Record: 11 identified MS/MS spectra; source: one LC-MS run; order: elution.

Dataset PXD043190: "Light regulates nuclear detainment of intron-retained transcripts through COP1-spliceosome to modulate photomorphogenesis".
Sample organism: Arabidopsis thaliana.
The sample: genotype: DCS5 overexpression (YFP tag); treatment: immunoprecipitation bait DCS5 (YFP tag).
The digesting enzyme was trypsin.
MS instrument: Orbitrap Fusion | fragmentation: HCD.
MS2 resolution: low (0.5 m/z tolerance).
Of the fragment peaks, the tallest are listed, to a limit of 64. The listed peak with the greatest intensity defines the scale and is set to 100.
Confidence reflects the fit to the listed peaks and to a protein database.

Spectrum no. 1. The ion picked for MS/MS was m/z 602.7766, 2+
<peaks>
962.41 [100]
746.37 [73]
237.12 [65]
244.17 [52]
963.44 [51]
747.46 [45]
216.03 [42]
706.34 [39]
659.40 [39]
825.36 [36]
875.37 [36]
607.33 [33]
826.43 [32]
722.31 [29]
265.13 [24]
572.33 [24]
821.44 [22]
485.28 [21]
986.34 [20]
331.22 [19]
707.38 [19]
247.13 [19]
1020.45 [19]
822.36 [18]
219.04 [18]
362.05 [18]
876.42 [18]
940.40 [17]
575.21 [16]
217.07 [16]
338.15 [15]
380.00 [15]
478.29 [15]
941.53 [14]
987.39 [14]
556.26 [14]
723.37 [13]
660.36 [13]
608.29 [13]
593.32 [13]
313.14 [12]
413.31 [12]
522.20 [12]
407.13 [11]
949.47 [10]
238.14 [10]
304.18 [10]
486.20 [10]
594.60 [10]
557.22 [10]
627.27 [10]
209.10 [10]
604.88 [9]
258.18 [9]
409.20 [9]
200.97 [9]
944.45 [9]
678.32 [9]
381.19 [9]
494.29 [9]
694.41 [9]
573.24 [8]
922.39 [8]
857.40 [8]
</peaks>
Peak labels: y_2 219.04; y_5 556.26; y_6 627.27; y_8 825.36; y_8++ 413.31; y_9 940.40; b_2 265.13; b_3 380.00; b_8 857.40; b_9 986.34; y_9-H2O 922.39; b_2-H2O 247.13; b_3-H2O 362.05; a_2 237.12; b_9 isotope 987.39
Peptide matches:
* YTDPTAHAEVT	very strong, 99%
Mods: none
Matched intensity: 22%
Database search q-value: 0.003
Cleavage: one end was not made by the enzyme
Residues whose order the peaks leave open: Y1-T2, P4-T5, H7-A8, V10-T11

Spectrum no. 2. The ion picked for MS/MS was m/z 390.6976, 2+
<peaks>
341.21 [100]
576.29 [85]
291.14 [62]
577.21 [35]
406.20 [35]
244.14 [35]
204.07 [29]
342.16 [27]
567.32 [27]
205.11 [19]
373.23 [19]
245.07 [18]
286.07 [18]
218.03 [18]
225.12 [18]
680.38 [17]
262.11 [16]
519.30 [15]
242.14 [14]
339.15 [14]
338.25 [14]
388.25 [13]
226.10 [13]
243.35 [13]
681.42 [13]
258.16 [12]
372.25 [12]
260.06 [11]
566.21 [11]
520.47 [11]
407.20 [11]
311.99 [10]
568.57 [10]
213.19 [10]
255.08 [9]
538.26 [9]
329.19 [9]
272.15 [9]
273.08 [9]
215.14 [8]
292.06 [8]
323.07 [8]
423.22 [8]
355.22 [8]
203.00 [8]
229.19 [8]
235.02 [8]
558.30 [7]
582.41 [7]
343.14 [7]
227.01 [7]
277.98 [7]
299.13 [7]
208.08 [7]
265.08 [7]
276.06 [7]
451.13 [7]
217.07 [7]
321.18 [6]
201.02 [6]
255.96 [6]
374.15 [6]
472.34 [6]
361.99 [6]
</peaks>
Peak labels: y_2 204.07; y_3 291.14; y_4 406.20; y_5 519.30; y_6 576.29; b_2 205.11; b_3 262.11; y_6-H2O 558.30; b_3-H2O 244.14; b_5-H2O 472.34; y_4 isotope 407.20
Peptide matches:
* GFGLDSGK	very strong, 99%
Mods: none
Matched intensity: 32%
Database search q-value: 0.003
Cleavage: one end was not made by the enzyme
Residues whose order the peaks leave open: G1-F2, G7-K8

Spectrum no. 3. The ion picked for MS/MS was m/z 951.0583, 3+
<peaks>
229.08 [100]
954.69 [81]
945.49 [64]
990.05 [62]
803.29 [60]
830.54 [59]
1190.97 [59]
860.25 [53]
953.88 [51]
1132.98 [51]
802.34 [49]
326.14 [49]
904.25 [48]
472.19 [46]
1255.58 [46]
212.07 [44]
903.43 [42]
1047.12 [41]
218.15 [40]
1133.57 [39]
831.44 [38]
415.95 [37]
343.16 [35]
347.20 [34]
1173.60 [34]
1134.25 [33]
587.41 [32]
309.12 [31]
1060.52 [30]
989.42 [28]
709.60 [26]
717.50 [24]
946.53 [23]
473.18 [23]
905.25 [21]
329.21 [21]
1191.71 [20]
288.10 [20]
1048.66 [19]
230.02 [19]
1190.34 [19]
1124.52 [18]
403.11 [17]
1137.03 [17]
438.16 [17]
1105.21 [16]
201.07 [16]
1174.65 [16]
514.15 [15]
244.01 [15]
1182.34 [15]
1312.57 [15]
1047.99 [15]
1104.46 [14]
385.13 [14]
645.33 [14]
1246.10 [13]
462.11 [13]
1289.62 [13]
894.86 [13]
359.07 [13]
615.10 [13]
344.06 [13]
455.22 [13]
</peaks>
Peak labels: y_2 218.15; y_3 347.20; y_4 462.11; y_6 717.50; y_7 830.54; y_7++ 415.95; y_8 945.49; y_9 1060.52; y_10 1173.60; y_10++ 587.41; y_12++ 709.60; y_14++ 802.34; y_15++ 860.25; y_16++ 903.43; y_18++ 989.42; y_19++ 1047.12; y_20++ 1104.46; y_21++ 1132.98; y_22++ 1190.97; b_2 229.08; b_3 343.16; b_4 472.19; y_3-H2O 329.21; y_23-H2O++ 1246.10; b_2-NH3 212.07; b_3-NH3 326.14; b_4-NH3 455.22; b_21-H2O++ 1137.03; a_2 201.07; y_16-NH3++ or y_16-H2O++ 894.86; b_18++ or y_17++ 953.88; y_7 isotope 831.44; y_8 isotope 946.53; y_10 isotope 1174.65
Peptide matches:
* NNNEN[Deamidated]GDDATSDGEEDLDDLRVDEAK	strong, 90%
Mods: deamidation on N5
Matched intensity: 62%
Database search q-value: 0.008
Residues whose order the peaks leave open: A9-T10, G13-E14, E15-D16, R21-V22, A25-K26

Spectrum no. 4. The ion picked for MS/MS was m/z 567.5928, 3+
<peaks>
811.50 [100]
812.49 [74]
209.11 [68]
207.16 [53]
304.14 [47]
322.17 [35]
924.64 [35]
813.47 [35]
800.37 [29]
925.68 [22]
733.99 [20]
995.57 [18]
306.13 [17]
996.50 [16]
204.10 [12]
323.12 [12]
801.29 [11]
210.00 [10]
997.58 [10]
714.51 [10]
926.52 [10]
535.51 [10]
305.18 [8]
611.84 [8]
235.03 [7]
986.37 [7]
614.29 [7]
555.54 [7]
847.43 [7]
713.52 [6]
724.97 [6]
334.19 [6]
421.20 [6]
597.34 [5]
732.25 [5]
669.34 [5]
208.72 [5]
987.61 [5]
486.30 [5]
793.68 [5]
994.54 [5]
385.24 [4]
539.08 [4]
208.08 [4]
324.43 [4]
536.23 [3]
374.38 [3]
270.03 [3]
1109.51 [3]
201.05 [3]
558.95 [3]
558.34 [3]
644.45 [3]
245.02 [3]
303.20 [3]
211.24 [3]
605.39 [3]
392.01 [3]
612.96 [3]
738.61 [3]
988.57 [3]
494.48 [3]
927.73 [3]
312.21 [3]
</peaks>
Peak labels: y_2 204.10; y_3 303.20; y_4 374.38; y_7 732.25; y_8 847.43; y_9 994.54; y_10 1109.51; y_10++ 555.54; y_11++ 611.84; y_12++ 669.34; y_13++ 733.99; b_2 235.03; a_2 207.16
Peptide matches:
* SFEDIDFDKDDAVGK	strong, 90%
Mods: none
Matched intensity: 16%
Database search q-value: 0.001
Cleavage: one end was not made by the enzyme
Residues whose order the peaks leave open: S1-F2, K9-D11, G14-K15

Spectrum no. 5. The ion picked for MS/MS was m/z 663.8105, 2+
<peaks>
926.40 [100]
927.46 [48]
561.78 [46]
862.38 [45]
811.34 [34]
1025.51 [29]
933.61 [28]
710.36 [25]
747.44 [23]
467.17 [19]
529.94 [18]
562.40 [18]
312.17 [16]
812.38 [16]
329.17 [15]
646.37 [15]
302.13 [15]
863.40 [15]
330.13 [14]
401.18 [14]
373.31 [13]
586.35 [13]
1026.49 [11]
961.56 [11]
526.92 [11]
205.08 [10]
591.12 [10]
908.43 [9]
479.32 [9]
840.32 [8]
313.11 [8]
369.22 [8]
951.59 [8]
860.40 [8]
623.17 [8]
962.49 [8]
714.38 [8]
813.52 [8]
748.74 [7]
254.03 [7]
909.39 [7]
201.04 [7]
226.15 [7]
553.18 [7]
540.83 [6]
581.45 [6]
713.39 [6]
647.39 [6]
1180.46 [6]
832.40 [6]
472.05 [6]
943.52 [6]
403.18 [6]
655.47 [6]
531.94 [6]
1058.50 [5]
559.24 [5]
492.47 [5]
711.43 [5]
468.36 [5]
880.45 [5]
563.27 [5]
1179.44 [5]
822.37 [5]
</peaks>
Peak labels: y_2 313.11; y_4 467.17; y_5 623.17; y_6 710.36; y_7 811.34; y_8 926.40; y_9 1025.51; y_10++ 561.78; y_11 1179.44; b_2 205.08; b_3 302.13; b_4 401.18; b_8 860.40; b_9++ 479.32; y_8-H2O 908.43; a_8 832.40; y_4 isotope 468.36; y_6 isotope 711.43; y_7 isotope 812.38; y_8 isotope 927.46; y_9 isotope 1026.49
Peptide matches:
* FGPVDTSRPGM[Oxidation]F	very strong, 99%
Mods: oxidation on M11
Matched intensity: 49%
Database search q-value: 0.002
Cleavage: one end was not made by the enzyme
Residues whose order the peaks leave open: M11-F12

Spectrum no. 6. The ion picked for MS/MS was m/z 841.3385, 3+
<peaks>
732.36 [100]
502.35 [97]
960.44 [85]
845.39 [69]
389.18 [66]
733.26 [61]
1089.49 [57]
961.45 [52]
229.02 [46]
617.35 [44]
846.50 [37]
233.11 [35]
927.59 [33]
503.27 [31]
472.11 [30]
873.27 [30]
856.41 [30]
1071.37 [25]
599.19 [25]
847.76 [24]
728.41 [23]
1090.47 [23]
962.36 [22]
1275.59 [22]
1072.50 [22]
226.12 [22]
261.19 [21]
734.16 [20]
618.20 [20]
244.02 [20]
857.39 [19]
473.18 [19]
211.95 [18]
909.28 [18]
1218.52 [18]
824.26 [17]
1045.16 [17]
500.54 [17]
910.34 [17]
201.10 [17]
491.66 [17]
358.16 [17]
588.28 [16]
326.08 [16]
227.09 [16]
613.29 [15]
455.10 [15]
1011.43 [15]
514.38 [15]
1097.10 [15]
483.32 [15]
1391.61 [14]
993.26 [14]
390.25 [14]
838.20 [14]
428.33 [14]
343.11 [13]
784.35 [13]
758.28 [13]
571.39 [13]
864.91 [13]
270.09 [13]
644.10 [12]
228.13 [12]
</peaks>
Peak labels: y_2 233.11; y_3 389.18; y_4 502.35; y_5 617.35; y_6 732.36; y_7 845.39; y_8 960.44; y_9 1089.49; y_10 1218.52; y_11 1275.59; b_2 229.02; b_3 343.11; b_4 472.11; b_7 758.28; b_8 873.27; b_3-NH3 326.08; b_4-NH3 455.10; a_2 201.10; y_3 isotope 390.25; y_4 isotope 503.27; y_5 isotope 618.20; y_6 isotope 733.26; y_7 isotope 846.50; y_8 isotope 961.45
Peptide matches:
* NNNENGDDATSDGEEDLDDLRVD	very strong, 99%
Mods: none
Matched intensity: 58%
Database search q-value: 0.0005
Cleavage: one end was not made by the enzyme
Residues whose order the peaks leave open: N5-D7, A9-D12, V22-D23

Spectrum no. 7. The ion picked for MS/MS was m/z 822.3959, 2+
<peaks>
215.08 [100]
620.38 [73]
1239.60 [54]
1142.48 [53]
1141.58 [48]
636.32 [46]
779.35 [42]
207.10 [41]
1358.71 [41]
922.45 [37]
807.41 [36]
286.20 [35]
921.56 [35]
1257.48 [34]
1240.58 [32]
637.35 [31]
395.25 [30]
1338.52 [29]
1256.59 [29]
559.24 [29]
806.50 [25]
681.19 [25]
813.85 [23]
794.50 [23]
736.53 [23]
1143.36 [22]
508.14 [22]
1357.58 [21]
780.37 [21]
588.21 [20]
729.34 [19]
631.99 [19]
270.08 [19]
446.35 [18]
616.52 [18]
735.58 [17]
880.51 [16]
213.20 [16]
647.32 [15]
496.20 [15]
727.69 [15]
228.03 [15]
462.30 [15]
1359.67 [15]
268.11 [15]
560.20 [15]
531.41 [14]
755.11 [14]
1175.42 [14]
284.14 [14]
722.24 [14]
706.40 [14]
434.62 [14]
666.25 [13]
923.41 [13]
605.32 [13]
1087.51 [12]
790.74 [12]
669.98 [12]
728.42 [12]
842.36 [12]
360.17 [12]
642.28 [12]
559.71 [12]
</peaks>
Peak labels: y_3 395.25; y_4 508.14; y_5 637.35; y_6 736.53; y_7 807.41; y_8 922.45; y_10 1142.48; y_11 1257.48; y_12 1358.71; b_2 215.08; b_3 286.20; b_6 559.24; b_7 722.24; b_3-H2O 268.11; y_8 isotope 923.41; y_10 isotope 1143.36; y_12 isotope 1359.67
Peptide matches:
* TLATDGYDAVQ[Deamidated]IGYR	strong, 95%
Mods: deamidation on Q11
Matched intensity: 35%
Residues whose order the peaks leave open: T1-L2, G13-R15

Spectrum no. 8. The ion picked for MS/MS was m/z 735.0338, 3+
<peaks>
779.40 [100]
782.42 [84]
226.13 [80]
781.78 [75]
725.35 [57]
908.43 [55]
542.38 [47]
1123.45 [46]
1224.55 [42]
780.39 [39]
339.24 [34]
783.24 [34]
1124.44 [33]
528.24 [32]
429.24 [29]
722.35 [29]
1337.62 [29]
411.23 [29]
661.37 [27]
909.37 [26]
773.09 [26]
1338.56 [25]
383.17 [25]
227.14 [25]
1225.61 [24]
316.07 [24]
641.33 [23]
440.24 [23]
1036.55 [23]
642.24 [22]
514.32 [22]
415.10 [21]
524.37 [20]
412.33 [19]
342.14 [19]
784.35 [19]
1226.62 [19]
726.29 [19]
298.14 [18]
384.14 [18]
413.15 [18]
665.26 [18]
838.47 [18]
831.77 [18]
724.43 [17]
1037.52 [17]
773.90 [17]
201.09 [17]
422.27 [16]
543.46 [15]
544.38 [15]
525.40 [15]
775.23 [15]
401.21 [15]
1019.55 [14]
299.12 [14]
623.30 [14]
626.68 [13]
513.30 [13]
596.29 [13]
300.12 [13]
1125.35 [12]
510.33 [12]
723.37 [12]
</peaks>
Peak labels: y_5 665.26; y_6 722.35; y_7 779.40; y_8 908.43; y_9 1036.55; y_10 1123.45; y_11 1224.55; y_12 1337.62; y_14++ 781.78; y_15++ 831.77; b_2 201.09; b_3 316.07; b_4 429.24; b_5 542.38; b_6 641.33; y_13-H2O++ 724.43; b_3-H2O 298.14; b_4-H2O 411.23; b_5-H2O 524.37; b_6-H2O 623.30; a_4 401.21; a_5 514.32; a_8 838.47; b_5 isotope 543.46; y_6 isotope 723.37; y_7 isotope 780.39; y_8 isotope 909.37; y_10 isotope 1124.44; y_11 isotope 1225.61; y_12 isotope 1338.56
Peptide matches:
* EADILVPQLTSQEGGPETYR	very strong, 99%
Mods: none
Matched intensity: 52%
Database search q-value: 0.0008
Cleavage: one end was not made by the enzyme
Residues whose order the peaks leave open: E1-A2, P7-Q8, P16-R20

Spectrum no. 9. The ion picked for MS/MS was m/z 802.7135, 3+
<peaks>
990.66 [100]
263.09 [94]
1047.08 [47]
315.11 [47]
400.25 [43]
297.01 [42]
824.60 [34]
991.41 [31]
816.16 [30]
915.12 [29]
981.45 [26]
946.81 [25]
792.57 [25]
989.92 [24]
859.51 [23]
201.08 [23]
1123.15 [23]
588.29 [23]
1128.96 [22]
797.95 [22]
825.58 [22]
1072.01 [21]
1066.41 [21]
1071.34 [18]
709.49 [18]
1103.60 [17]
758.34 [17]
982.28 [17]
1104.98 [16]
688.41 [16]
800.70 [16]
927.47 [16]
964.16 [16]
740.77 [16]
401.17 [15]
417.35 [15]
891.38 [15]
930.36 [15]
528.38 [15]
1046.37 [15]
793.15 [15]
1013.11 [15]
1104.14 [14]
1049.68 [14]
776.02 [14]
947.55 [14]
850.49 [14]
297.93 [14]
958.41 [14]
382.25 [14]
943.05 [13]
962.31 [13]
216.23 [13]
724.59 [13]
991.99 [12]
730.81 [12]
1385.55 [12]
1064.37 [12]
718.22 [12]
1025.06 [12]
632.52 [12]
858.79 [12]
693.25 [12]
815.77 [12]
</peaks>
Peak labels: y_2 263.09; y_3 400.25; y_8 1049.68; y_13++ 824.60; y_15++ 946.81; y_16++ 989.92; y_17++ 1046.37; y_18++ 1103.60; b_2 201.08; b_3 315.11; b_16++ 930.36; y_3-H2O 382.25; b_3-H2O 297.01; y_3 isotope 401.17
Peptide matches:
* VTNLSEDTREPDLM[Oxidation]ELFHPF	strong, 90%
Mods: oxidation on M14
Matched intensity: 31%
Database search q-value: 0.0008
Cleavage: one end was not made by the enzyme
Residues whose order the peaks leave open: V1-T2, E6-D7, T8-D12, L13-L16, P19-F20

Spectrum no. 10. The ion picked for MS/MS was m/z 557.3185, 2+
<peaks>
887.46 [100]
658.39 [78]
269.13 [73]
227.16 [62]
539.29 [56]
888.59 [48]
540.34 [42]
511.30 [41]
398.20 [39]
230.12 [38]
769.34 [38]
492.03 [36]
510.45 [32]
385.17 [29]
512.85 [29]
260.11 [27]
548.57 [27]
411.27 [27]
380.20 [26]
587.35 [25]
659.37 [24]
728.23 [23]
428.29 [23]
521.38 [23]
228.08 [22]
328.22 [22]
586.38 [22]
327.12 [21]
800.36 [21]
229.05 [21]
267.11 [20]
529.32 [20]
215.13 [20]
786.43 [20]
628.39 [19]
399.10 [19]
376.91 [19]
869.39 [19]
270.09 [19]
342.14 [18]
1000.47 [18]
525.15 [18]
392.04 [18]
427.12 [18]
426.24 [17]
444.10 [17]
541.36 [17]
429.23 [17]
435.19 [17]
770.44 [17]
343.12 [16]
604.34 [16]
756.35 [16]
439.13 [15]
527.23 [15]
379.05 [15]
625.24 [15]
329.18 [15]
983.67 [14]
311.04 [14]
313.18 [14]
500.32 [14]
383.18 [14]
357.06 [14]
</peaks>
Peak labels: y_2 269.13; y_3 398.20; y_4 511.30; y_5 658.39; y_6 786.43; y_7 887.46; y_8 1000.47; b_2 227.16; b_3 328.22; y_3-H2O 380.20; y_6-NH3 769.34; a_4 428.29; b_8++ or y_8-H2O++ 492.03; parent-H2O++ 548.57; y_5 isotope 659.37; y_6-NH3 isotope 770.44; y_7 isotope 888.59
Peptide matches:
* LLTQFLEHL	very strong, 99%
Mods: none
Matched intensity: 41%
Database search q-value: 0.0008
Cleavage: one end was not made by the enzyme
Residues whose order the peaks leave open: H8-L9

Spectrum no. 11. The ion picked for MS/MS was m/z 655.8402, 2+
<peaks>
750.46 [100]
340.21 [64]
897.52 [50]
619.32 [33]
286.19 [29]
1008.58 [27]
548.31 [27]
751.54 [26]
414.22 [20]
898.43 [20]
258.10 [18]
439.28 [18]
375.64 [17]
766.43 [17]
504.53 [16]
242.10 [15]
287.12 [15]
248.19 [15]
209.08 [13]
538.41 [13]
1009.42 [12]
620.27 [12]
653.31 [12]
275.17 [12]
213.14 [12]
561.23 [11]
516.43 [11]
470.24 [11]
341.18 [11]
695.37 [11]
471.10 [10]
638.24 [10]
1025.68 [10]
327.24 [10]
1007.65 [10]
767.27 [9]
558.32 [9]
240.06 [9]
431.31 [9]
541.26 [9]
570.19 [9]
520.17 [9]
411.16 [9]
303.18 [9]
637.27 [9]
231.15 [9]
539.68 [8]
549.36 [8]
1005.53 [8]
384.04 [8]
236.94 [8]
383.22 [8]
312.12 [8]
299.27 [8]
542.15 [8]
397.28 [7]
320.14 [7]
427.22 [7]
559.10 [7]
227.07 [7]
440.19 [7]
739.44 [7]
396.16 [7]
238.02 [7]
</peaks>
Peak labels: y_3 340.21; y_4 439.28; y_5 538.41; y_6 653.31; y_6++ 327.24; y_7 750.46; y_8 897.52; y_9 1025.68; b_3 286.19; b_4 414.22; b_5 561.23; y_9-NH3 1008.58; b_4-H2O 396.16; b_4-NH3 397.28; a_3 258.10; y_4 isotope 440.19; y_7 isotope 751.54; y_8 isotope 898.43; y_9-NH3 isotope 1009.42
Peptide matches:
* DGIQFPDVVHAL	very strong, 99%
Mods: none
Matched intensity: 49%
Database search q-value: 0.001
Cleavage: one end was not made by the enzyme
Residues whose order the peaks leave open: D1-I3, H10-L12